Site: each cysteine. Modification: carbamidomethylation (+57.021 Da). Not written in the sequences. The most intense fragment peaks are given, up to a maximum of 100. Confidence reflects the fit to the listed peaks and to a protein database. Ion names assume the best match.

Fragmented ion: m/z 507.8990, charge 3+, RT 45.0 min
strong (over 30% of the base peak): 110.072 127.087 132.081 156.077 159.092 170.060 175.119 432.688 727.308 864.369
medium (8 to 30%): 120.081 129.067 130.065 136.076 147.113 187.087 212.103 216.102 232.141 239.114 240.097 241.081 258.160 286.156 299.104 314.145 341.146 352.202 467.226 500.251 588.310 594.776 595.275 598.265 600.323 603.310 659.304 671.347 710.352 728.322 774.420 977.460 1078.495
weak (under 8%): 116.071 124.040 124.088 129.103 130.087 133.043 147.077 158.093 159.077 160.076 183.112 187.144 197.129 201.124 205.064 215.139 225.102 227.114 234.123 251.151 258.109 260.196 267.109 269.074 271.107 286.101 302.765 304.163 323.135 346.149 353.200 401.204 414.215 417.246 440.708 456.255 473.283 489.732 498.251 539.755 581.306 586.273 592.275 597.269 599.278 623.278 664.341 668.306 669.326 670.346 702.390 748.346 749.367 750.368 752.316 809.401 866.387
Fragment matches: 110.072 (immonium H) | 136.076 (immonium Y) | 158.093 (y1-NH3) | 159.092 (immonium W) | 175.119 (y1) | 304.163 (y2) | 352.202 (int(TLH)) | 432.688 (y6^2+) | 467.226 (y3) | 539.755 (y8^2+) | 594.776 (y9-H2O^2+) | 595.275 (y9-NH3^2+) | 598.265 (y4) | 659.304 (y10-H2O^2+) | 668.306 (y10^2+) | 727.308 (y5) | 864.369 (y6) | 977.460 (y7) | 1078.495 (y8)
Plausible peptides:
1) WEQTLHEMYER - 99%
Modified residues: none
Chemical formula: C67H96N18O21S
Precursor error: +2.2 ppm
Bond coverage: 9 of 10
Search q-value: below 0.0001
Protein: Probable malonyl-CoA-acyl carrier protein transacylase, mitochondrial (beg, Q8T3L6)
Neutral mass: 1520.675 Da
Stretches of unproven order: E2-Q3

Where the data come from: The sample was taken from Drosophila melanogaster. For digestion, trypsin was used. The instrument in this experiment was Q Exactive HF; ions were fragmented by HCD.